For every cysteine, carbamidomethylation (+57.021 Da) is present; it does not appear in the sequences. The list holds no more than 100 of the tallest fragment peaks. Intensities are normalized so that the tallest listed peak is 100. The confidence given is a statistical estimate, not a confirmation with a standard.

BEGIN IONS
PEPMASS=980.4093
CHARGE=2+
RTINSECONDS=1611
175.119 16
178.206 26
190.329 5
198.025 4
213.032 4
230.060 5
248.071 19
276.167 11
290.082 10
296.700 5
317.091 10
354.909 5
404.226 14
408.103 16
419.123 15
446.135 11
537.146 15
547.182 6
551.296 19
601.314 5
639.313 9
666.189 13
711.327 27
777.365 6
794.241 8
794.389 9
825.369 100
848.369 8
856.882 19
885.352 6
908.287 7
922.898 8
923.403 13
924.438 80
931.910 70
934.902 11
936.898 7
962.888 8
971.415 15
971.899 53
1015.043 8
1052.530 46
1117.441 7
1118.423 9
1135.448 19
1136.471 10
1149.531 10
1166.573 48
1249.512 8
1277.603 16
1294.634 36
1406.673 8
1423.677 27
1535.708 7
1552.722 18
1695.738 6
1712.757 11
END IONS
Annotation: 825.369 is y6; 924.438 is y7; 971.899 is precursor-NH3++; 1166.573 is y9; 1052.530 is y8; 1294.634 is y10; 711.327 is y5; 1423.677 is y11; 551.296 is y4; 856.882 is y13++; 1135.448 is b9; 248.071 is b2; 1552.722 is y12; 175.119 is y1; 408.103 is b3; 1277.603 is y10-NH3; 537.146 is b4; 419.123 is CEE internal; 971.415 is precursor-H2O++; 404.226 is y3; 666.189 is b5; 276.167 is y2; 1712.757 is y13; 290.082 is CE internal; 639.313 is y10-NH3++; 1118.423 is b9-NH3; 794.241 is b6; 1406.673 is y11-NH3; 1249.512 is b10; 848.369 is y13-NH3++; 1117.441 is b9-H2O; 908.287 is b7; 936.898 is y14++; 1535.708 is y12-NH3; 1695.738 is y13-NH3; 547.182 is CEEQ internal; 230.060 is b2-H2O
Ranking:
1. SCCEEQNKVNCFQTR (confidence 99%)
Calculated monoisotopic mass: 1958.8033 Da; Mass error: +0.4 ppm; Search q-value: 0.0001

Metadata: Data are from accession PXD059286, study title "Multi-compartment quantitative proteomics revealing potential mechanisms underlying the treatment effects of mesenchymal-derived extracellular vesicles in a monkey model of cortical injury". The sample was taken from Macaca mulatta. Recorded for this sample: material: depleted plasma; health: cortical injury of primary motor cortex; time: 14 days after injury (before second infusion). Protease used: trypsin. The mass spectrometer used was Orbitrap Fusion Lumos, with HCD as the fragmentation method.